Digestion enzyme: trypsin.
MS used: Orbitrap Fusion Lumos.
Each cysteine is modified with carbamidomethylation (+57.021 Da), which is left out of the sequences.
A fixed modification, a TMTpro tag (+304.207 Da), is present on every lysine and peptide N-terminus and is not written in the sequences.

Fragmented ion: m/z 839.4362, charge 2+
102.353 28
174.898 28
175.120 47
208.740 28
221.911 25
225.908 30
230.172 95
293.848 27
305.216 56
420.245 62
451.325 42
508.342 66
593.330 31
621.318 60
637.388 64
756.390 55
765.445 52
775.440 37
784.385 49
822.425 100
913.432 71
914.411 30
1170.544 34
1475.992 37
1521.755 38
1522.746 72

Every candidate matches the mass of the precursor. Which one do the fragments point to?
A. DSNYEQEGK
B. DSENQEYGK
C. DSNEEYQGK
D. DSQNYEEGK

A. Looking at matched b and y ions, we get 9 for A, 4 for B, 5 for C and 5 for D.

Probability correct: 99%
Fragment annotation:
305.216 → intact tag
420.245 → b1
451.325 → y1
508.342 → y2
593.330 → a3
621.318 → b3
637.388 → y3
756.390 → a4
765.445 → y4
784.385 → b4
913.432 → b5
1170.544 → b7